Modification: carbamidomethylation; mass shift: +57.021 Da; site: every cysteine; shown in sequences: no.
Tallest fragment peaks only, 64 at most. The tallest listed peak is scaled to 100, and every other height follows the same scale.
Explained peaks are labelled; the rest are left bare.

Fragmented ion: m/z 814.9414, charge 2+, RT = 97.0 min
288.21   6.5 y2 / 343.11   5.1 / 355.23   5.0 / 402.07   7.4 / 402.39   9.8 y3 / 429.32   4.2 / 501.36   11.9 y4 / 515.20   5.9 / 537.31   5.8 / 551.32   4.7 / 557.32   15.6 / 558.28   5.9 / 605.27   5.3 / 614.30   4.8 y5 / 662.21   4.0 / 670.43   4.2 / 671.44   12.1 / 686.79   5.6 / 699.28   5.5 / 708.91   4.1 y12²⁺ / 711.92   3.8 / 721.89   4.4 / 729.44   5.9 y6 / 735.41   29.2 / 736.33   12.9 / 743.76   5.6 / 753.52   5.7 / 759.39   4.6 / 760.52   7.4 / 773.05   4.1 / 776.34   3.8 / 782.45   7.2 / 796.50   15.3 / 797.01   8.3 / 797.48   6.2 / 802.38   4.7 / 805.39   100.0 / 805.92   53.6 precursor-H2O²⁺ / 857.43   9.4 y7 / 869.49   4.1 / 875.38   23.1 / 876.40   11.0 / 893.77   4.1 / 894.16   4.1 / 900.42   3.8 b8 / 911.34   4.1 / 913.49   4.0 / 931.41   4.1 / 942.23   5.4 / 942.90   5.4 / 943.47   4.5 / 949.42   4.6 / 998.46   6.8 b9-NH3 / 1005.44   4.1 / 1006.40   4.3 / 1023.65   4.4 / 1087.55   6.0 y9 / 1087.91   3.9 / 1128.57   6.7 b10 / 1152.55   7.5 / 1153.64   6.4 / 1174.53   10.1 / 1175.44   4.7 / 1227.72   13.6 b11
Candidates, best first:
* VITDLTEQDLVNLR (prob. 99%)
Elemental formula: C70H121N19O25 | Calculated monoisotopic mass: 1627.8781 Da | Mass error: -6.0 ppm | Share of listed intensity explained: 24% | Backbone bonds with an ion: 8 of 13 | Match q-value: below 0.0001 | Protein's organism: Prymnesium parvum | Precursor neutral mass: 1627.868 Da

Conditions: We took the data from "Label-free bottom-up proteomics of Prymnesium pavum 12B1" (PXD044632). Source species: Prymnesium parvum. The sample: strain: 12B1; material: lyophilized cell pellet; extract: tryptic peptides (urea/SDS lysate). Digested with trypsin. Spectra were acquired by CID fragmentation; the instrument was Orbitrap Fusion. Low-resolution MS/MS; allow 0.5 m/z on fragment masses.